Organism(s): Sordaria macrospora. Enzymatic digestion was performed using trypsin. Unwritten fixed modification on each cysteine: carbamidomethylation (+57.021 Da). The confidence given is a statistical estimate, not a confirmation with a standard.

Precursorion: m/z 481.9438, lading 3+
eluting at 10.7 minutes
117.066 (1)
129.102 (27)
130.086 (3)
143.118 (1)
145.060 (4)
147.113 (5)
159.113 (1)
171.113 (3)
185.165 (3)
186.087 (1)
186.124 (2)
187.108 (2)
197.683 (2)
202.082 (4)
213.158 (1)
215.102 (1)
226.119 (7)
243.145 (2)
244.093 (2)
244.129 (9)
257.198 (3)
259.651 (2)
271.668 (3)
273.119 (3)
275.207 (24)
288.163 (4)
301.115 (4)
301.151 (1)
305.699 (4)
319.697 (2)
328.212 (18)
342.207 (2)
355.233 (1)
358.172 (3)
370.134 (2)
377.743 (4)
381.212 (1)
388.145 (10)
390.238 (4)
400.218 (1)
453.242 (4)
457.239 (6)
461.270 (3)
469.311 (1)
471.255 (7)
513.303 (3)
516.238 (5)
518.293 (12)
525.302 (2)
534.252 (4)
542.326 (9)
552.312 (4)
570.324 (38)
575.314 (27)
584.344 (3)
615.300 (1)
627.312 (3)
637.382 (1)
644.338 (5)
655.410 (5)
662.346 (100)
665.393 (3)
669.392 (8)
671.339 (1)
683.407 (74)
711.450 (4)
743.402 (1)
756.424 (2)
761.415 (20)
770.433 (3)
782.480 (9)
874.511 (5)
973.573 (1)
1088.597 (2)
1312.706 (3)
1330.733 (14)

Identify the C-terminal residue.
Lysine (K).

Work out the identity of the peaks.
147.113: y1
275.207: y2
390.238: y3
461.270: y4
518.293: y5
259.651: y5²⁺
575.314: y6
288.163: y6²⁺
662.346: y7
761.415: y8
381.212: y8²⁺
874.511: y9
973.573: y10
1088.597: y11
1330.733: y14
171.113: b2
471.255: b5
570.324: b6
683.407: b7
342.207: b7²⁺
782.480: b8
129.102: y1-H2O
130.086: y1-NH3
257.198: y2-H2O
187.108: y3-NH3²⁺
644.338: y7-H2O
743.402: y8-H2O
1312.706: y14-H2O
453.242: b5-H2O
552.312: b6-H2O
665.393: b7-H2O
143.118: a2
542.326: a6
655.410: a7
117.066: SG-CO internal
145.060: SG internal
185.165: VL-CO internal
186.087: GGA internal
186.124: GK internal
202.082: SGG internal
213.158: VL internal
215.102: DV internal
243.145: GGK internal
244.093: GAD internal
244.129: KD internal
273.119: SGGA internal
301.115: GGAD internal
301.151: GKD internal
358.172: GGKD internal
400.218: GKDV internal

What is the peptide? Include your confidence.
LGGKDVLVSGGADKK
Confidence in the match: firm
Competing matches: nothing close

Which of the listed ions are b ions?
b2, b5, b6, b7 and b8.

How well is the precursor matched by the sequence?
The expected m/z is 481.9437, making the error +0.2 ppm.

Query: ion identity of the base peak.
What appears at m/z 662.346 is y7, namely the last 7 residues (SGGADKK), charge 1+.